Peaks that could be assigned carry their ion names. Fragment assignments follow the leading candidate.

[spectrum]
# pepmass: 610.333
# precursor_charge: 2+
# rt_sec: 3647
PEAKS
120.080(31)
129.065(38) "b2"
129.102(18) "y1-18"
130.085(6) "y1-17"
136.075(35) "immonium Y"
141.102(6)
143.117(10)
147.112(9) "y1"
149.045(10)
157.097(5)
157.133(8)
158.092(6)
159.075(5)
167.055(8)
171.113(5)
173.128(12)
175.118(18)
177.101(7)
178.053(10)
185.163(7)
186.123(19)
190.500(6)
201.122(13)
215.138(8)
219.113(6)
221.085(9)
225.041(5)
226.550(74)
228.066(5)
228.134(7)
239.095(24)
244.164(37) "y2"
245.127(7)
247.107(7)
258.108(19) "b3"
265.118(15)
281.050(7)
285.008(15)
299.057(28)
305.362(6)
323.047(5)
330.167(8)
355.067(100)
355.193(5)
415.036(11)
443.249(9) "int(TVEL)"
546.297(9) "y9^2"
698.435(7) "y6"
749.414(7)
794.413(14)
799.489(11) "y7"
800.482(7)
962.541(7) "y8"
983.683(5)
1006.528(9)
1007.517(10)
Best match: GAEYTVELLPK
Conf.: 0.99
Other contenders: -
Modified residues: none
Calculated monoisotopic mass: 1218.6496 Da
Explained intensity: 26%
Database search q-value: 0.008
Residues the ladder does not order: G1-A2, V6-L9

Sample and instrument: Sample conditions: material: tomb wall material. The proteins had been digested by trypsin. The mass spectrometer used was Orbitrap Exploris 480, with HCD as the fragmentation method.